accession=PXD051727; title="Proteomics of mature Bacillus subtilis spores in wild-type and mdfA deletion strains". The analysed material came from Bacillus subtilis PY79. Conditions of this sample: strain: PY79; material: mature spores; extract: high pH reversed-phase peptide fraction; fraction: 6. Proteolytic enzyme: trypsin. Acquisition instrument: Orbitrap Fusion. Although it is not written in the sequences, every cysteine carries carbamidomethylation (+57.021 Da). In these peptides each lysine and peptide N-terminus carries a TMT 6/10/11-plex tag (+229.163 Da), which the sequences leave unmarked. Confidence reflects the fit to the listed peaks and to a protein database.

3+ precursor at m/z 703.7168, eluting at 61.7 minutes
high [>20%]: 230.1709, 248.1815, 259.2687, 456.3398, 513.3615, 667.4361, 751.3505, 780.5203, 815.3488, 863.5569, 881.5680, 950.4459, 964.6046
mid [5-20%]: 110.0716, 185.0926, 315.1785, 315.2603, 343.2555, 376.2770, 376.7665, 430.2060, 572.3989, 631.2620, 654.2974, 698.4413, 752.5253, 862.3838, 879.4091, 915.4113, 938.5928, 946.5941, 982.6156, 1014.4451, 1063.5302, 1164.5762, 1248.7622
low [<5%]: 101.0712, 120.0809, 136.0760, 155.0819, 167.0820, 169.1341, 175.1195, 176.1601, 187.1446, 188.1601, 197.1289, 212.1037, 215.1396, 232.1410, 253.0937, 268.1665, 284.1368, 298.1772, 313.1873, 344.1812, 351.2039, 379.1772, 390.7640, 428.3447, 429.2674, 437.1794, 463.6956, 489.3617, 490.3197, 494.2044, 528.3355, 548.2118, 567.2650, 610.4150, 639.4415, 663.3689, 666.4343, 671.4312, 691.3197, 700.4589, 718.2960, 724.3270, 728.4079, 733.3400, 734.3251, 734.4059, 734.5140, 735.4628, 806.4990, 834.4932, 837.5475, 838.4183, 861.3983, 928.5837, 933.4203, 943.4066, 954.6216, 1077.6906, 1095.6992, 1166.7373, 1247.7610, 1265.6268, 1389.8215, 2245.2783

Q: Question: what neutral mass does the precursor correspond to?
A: The value is 2108.129 Da, the product of (m/z − 1.00728) and 3.

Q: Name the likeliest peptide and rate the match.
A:
* LIGPGITTIAQPSHDM(ox)GR: 99%

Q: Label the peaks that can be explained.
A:
| m/z | ion |
|---|---|
| 101.07 | imm Q |
| 110.07 | imm H |
| 155.08 | internal GP |
| 167.08 | internal PS-H2O |
| 175.12 | y1 |
| 185.09 | internal PS |
| 187.14 | internal IT-CO |
| 197.13 | internal IT-H2O |
| 212.10 | internal GPG |
| 215.14 | internal IT |
| 230.17 | tag ion |
| 232.14 | y2 |
| 253.09 | internal HD |
| 268.17 | internal IGP |
| 313.19 | internal IAQ |
| 315.18 | y3-CH4SO |
| 315.26 | a1 |
| 343.26 | b1 |
| 379.18 | y3 |
| 428.34 | a2 |
| 430.21 | y4-CH4SO |
| 437.18 | internal PSHD |
| 456.34 | b2 |
| 463.70 | y8-NH3^2+ |
| 494.20 | y4 |
| 513.36 | b3 |
| 567.27 | y5-CH4SO |
| 610.42 | b4 |
| 631.26 | y5 |
| 639.44 | a5 |
| 654.30 | y6-CH4SO |
| 667.44 | b5 |
| 718.30 | y6 |
| 751.35 | y7-CH4SO |
| 752.53 | a6 |
| 780.52 | b6 |
| 815.35 | y7 |
| 863.56 | b7-H2O |
| 879.41 | y8-CH4SO |
| 881.57 | b7 |
| 943.41 | y8 |
| 950.45 | y9-CH4SO |
| 954.62 | a8 |
| 964.60 | b8-H2O |
| 982.62 | b8 |
| 1014.45 | y9 |
| 1063.53 | y10-CH4SO |
| 1077.69 | b9-H2O |
| 1095.70 | b9 |
| 1164.58 | y11-CH4SO |
| 1166.74 | b10 |
| 1265.63 | y12-CH4SO |